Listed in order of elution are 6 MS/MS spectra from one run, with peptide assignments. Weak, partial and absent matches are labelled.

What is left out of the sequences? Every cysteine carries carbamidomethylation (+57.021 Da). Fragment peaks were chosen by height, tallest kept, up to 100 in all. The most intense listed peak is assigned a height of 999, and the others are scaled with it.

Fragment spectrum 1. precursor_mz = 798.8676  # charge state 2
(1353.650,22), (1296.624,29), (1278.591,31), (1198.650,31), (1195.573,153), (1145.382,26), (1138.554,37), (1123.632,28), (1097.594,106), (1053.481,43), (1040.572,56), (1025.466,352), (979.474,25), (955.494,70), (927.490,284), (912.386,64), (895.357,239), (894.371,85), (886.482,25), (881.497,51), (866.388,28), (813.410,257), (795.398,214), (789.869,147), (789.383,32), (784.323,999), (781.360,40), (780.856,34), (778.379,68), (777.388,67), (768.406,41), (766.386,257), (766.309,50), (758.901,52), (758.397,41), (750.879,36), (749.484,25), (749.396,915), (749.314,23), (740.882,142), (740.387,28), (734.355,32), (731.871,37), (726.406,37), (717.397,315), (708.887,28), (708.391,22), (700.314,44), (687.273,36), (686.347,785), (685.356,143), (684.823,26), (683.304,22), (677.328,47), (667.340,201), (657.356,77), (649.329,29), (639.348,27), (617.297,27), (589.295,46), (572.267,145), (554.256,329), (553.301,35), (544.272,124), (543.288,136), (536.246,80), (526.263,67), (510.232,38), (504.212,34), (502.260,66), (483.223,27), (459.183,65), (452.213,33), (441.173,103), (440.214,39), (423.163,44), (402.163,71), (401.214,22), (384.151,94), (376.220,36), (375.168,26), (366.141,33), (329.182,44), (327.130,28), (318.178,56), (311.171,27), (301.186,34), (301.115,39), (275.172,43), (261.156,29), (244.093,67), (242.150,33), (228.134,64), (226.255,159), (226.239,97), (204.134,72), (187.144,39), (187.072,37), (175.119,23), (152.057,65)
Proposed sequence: GGEGTGILQPSGS(ph)TAGK [leaning, 80%]; or GGEGTGILQPS(ph)GSTAGK [doubtful, 15%]
Too few site-determining ions to place the modification firmly.
Fragment assignments for the first candidate:
187.072,int. GE
204.134,y2
242.150,int. LQ
244.093,b3
275.172,y3
301.115,b4
329.182,int. GTGI
376.220,y4
384.151,b5-H2O
402.163,b5
441.173,b6-H2O
459.183,b6
502.260,y6-H3PO4
544.272,a7
554.256,b7-H2O
572.267,b7
589.295,y7-H3PO4
657.356,a8
667.340,b8-H2O
677.328,y14(2+)
685.356,b8
686.347,y8-H3PO4
687.273,y7
766.309,y8-H2O
784.323,y8
789.869,parent-H2O(2+)
795.398,b9-H2O
813.410,b9
894.371,y9-H2O
895.357,y9-NH3
912.386,y9
927.490,y10-H3PO4
1025.466,y10
1040.572,y11-H3PO4
1097.594,y12-H3PO4
1138.554,y11
1195.573,y12
1198.650,y13-H3PO4
1296.624,y13
1353.650,y14

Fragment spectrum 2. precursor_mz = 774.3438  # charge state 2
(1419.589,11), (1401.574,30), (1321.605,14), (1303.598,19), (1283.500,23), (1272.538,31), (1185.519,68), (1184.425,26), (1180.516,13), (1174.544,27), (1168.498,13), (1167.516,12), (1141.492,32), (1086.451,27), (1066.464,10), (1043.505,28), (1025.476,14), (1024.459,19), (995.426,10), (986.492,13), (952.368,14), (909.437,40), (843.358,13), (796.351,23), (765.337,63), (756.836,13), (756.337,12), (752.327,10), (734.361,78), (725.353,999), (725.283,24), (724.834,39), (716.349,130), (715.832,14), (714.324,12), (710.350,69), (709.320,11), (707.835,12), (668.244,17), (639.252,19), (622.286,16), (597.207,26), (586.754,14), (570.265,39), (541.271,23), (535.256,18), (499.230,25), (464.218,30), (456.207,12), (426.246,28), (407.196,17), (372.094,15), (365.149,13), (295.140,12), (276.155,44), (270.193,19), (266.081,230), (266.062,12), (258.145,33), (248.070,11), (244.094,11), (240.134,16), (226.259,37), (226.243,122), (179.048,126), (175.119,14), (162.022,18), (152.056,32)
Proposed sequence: RLSS(ph)DLSSSAGMEK [tentative, 50%]; or RLS(ph)SDLSSSAGMEK [tentative, 50%]
Too few site-determining ions to place the modification firmly.
Fragment assignments for the first candidate:
258.145,y2-H2O
270.193,b2
276.155,y2
407.196,y3
426.246,b4-H3PO4
464.218,y4
535.256,y5
541.271,b5-H3PO4
622.286,y6
639.252,b5
709.320,y7
725.353,parent-H3PO4(2+)
765.337,parent-H2O(2+)
796.351,y8
909.437,y9
986.492,b10-H3PO4
995.426,b9-H2O
1024.459,y10
1043.505,b11-H3PO4
1066.464,b10-H2O
1141.492,b11
1174.544,b12-H3PO4
1180.516,y12-H3PO4
1272.538,b12
1303.598,b13-H3PO4
1401.574,b13

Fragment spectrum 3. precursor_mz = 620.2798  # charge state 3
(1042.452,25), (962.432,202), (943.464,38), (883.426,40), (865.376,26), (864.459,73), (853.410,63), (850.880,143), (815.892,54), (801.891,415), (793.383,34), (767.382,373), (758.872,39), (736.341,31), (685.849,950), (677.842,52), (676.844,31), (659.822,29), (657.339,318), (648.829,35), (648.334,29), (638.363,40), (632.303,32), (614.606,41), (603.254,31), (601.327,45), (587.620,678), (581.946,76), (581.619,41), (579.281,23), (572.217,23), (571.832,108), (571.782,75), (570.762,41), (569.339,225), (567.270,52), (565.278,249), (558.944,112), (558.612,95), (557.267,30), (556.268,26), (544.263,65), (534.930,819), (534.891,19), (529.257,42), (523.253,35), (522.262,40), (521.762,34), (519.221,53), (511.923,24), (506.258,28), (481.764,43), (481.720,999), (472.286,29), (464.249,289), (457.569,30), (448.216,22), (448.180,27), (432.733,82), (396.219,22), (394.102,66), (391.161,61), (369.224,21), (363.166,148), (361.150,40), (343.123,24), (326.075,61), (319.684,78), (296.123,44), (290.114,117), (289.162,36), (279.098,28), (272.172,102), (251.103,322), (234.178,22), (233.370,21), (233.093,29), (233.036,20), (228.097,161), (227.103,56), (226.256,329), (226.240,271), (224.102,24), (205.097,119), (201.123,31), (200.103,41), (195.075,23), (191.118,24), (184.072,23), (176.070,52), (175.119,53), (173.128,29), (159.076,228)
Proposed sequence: SAS(ph)YGALSDHQFSRPR [confident, 99%]
Intensity explained: 45% | Cleavages seen: 9 of 15
Fragment assignments:
159.076,b2
173.128,int. LS-CO
175.119,y1
201.123,int. LS
228.097,b3-H3PO4
272.172,y2
326.075,b3
363.166,int. QFS
391.161,b4-H3PO4
448.180,b5-H3PO4
464.249,y7(2+)
511.923,y13(3+)
519.221,b6-H3PO4
521.762,y8(2+)
522.262,y8(2+) isotope
556.268,y9-H2O(2+)
565.278,y9(2+)
587.620,parent-H3PO4(3+)
614.606,parent-NH3(3+)
632.303,b7-H3PO4
648.334,y11-H2O(2+)
648.829,y11-NH3(2+)
657.339,y11(2+)
676.844,y12-H2O(2+)
685.849,y12(2+)
758.872,y13-NH3(2+)
767.382,y13(2+)
801.891,y14-H3PO4(2+)
850.880,y14(2+)

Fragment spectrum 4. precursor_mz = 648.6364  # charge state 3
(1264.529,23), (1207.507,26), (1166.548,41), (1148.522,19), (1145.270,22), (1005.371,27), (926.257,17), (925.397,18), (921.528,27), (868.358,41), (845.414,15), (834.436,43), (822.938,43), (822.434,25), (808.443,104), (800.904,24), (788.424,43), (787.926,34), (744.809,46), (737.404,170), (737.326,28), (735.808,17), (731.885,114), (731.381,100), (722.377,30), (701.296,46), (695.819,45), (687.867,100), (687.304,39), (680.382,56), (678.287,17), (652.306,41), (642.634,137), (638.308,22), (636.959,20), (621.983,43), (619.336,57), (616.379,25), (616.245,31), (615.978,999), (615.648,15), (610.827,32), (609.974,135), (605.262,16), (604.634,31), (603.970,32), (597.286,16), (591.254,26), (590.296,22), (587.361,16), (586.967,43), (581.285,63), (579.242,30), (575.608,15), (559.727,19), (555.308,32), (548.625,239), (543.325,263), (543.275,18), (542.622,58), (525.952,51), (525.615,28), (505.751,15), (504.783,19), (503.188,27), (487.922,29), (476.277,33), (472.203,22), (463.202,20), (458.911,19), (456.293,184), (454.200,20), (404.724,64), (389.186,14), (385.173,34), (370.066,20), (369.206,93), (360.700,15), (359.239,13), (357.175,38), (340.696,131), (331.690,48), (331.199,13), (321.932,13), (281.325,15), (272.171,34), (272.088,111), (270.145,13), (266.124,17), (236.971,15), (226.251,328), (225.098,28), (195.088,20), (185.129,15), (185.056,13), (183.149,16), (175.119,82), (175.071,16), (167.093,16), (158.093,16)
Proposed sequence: SDS(ph)LSHQTSLAGHSPLAR [leaning, 75%]; or S(ph)DSLSHQTSLAGHSPLAR [doubtful, 20%]
Too few site-determining ions to place the modification firmly.
Fragment assignments for the first candidate:
158.093,y1-NH3
167.093,int. GH-CO
175.071,a2
175.119,y1
185.056,b2-H2O
185.129,int. LA
195.088,int. GH
225.098,int. SH
266.124,int. HQ
272.088,b3-H3PO4
331.690,y6-H2O(2+)
340.696,y6(2+)
359.239,y3
369.206,y7(2+)
370.066,b3
385.173,b4-H3PO4
404.724,y8(2+)
456.293,y4
463.202,b9-H3PO4(2+)
472.203,b5-H3PO4
503.188,b9-H2O(2+)
504.783,y10(2+)
525.615,y15(3+)
525.952,y15(3+) isotope
543.325,y5
555.308,y11(2+)
559.727,b10-H2O(2+)
581.285,y16(3+)
610.827,y12-NH3(2+)
615.978,parent-H3PO4(3+)
619.336,y12(2+)
642.634,parent-H2O(3+)
652.306,b13-H3PO4(2+)
680.382,y6
687.867,y13(2+)
695.819,b14-H3PO4(2+)
701.296,b13(2+)
722.377,y14-H2O(2+)
731.381,y14(2+)
731.885,y14(2+) isotope
735.808,b14-H2O(2+)
737.326,b7-H3PO4
737.404,y7
744.809,b14(2+)
787.926,y15(2+)
788.424,y15(2+) isotope
808.443,y8
822.434,y16-H3PO4(2+)
822.938,y16-H3PO4(2+) isotope
921.528,y9
925.397,b9-H3PO4
1005.371,b9-H2O
1166.548,b12-H3PO4
1207.507,b11
1264.529,b12

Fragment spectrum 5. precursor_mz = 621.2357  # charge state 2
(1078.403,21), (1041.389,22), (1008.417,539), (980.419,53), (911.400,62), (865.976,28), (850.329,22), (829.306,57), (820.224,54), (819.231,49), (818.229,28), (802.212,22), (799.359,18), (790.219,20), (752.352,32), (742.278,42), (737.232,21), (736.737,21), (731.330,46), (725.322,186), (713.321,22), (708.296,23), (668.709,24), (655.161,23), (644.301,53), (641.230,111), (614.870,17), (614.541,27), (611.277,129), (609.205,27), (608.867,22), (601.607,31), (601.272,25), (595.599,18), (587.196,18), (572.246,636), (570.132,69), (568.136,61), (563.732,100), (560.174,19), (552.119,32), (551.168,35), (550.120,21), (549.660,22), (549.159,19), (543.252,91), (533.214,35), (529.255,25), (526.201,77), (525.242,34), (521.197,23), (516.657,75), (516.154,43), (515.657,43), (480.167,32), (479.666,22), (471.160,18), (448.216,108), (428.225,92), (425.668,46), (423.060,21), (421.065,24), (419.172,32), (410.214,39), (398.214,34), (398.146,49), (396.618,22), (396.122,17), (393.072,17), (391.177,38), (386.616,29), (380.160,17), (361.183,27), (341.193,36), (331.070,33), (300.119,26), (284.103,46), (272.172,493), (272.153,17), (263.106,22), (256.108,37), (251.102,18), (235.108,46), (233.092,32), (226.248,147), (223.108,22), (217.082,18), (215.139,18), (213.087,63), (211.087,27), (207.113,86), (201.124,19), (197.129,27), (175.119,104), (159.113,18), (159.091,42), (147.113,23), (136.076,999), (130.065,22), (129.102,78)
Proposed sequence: YS(ph)WNYSGER [confident, 99%]
Intensity explained: 38% | Cleavages seen: 7 of 8
Fragment assignments:
136.076,Y immonium
159.091,W immonium
175.119,y1
233.092,b2-H3PO4
331.070,b2
361.183,y3
419.172,b3-H3PO4
448.216,y4
533.214,b4-H3PO4
572.246,parent-H3PO4(2+)
611.277,y5
708.296,y6-NH3
725.322,y6
911.400,y7
980.419,y8-H3PO4
1078.403,y8

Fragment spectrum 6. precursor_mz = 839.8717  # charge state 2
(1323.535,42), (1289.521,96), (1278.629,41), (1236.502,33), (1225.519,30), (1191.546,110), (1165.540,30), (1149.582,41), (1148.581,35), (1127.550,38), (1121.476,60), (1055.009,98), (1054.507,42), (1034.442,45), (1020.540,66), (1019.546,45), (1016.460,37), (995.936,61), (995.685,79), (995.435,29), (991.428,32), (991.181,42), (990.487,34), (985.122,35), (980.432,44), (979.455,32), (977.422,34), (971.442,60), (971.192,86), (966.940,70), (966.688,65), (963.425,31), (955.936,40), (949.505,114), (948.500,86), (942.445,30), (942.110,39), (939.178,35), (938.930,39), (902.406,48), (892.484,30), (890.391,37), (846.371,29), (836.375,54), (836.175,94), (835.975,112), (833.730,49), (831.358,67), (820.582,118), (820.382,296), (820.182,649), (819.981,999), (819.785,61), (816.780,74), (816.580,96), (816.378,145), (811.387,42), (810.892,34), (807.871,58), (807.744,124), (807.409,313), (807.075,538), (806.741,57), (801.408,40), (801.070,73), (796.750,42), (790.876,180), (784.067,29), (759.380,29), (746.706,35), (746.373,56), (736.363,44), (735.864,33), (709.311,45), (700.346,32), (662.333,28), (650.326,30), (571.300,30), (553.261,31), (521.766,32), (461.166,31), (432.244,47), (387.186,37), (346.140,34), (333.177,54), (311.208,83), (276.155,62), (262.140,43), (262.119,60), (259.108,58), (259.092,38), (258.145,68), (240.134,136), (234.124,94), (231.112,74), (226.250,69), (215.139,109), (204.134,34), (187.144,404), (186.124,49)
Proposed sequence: NFKPDS(ph)M(ox)LGQGGFGK [fairly confident, 90%]
Intensity explained: 10% | Cleavages seen: 4 of 14
Fragment assignments:
186.124,y2-H2O
204.134,y2
234.124,a2
262.119,b2
650.326,y7
709.311,y13(2+)
790.876,parent-H3PO4(2+)
807.871,parent-CH4SO(2+)
831.358,parent-NH3(2+)
1191.546,y12-H3PO4
1225.519,y12-CH4SO
1289.521,y12

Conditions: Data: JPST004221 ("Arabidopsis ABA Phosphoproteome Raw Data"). Organism of origin: Arabidopsis thaliana. Experimental condition: strain: Col-0; genotype: wild type; material: root; treatment: abscisic acid (ABA); dose: 50 µM; time: 0 min; extract: phosphopeptide enrichment (HAMMOC). Peptides were produced with trypsin as the protease. Which instrument and fragmentation? Q Exactive and HCD.